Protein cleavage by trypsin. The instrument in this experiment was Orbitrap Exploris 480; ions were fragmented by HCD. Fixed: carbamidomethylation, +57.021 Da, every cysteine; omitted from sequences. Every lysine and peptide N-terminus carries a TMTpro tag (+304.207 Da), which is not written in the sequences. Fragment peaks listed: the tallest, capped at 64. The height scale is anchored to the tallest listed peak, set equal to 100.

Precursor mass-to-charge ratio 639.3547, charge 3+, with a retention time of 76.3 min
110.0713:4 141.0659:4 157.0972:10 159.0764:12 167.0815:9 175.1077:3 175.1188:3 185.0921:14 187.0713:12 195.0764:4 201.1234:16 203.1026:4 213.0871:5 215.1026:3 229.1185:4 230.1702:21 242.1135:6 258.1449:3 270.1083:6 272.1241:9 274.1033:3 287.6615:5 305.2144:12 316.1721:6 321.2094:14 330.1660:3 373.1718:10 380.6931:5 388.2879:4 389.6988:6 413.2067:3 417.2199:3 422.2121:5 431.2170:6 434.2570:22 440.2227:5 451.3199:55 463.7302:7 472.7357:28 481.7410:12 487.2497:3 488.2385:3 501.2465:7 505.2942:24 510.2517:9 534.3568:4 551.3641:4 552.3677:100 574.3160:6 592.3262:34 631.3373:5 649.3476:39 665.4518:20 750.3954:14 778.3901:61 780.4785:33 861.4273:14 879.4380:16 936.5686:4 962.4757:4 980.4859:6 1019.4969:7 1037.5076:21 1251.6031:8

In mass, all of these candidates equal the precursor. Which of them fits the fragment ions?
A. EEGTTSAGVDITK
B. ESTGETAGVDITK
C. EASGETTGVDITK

C fits best.

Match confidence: confident
Explained peaks:
- 141.0659: internal AS-H2O
- 157.0972: internal GV
- 159.0764: internal AS
- 175.1077: internal TT-CO
- 185.0921: internal TT-H2O
- 187.0713: internal GE
- 201.1234: internal DI-CO
- 203.1026: internal TT
- 215.1026: internal VD
- 229.1185: internal DI
- 258.1449: internal TGV
- 272.1241: internal GVD
- 274.1033: internal SGE
- 305.2144: cleaved tag
- 330.1660: internal DIT
- 373.1718: internal TGVD
- 434.2570: b1
- 451.3199: y1
- 505.2942: b2
- 534.3568: y2-H2O
- 552.3677: y2
- 574.3160: b3-H2O
- 592.3262: b3
- 631.3373: b4-H2O
- 649.3476: b4
- 665.4518: y3
- 750.3954: a5
- 778.3901: b5
- 780.4785: y4
- 861.4273: b6-H2O
- 879.4380: b6
- 936.5686: y6
- 962.4757: b7-H2O
- 980.4859: b7
- 1019.4969: b8-H2O
- 1037.5076: b8
- 1251.6031: b10